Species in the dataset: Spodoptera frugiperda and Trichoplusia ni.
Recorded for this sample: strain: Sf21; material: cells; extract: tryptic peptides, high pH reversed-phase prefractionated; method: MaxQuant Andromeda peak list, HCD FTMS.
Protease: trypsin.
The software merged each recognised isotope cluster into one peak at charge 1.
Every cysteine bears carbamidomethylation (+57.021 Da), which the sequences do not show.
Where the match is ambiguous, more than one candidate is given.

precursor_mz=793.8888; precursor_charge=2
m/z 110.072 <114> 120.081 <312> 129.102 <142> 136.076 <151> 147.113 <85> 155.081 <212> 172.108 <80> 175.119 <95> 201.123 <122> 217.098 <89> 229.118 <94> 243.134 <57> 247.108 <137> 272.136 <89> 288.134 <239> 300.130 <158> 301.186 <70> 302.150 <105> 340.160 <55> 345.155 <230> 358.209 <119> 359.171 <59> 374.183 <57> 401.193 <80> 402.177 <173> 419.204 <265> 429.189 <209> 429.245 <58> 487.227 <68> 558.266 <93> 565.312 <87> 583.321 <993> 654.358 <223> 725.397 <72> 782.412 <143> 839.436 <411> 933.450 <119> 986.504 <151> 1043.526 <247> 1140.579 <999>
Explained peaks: 147.11 -> y1, 301.19 -> y3, 358.21 -> y4, 429.25 -> y5, 583.32 -> y7, 654.36 -> y8, 725.40 -> y9, 782.41 -> y10, 839.44 -> y11, 986.50 -> y12, 1043.53 -> y13, 1140.58 -> y14, 300.13 -> b5, 129.10 -> y1-H2O, 429.19 -> b6-H2O, 272.14 -> a5, 155.08 -> int. PG, 302.15 -> int. GFP, 340.16 -> int. PGAGG, 359.17 -> int. GGFP, 487.23 -> int. PGFGGA, 120.08 -> imm. F
Peptide call: GGAGGFPGFGGAAPGAGGPK
Reliability: near certain
Other contenders: none close
Mods: none | Theoretical neutral mass: 1585.7637 Da | Intensity explained: 69% | Cleavages seen: 13 of 19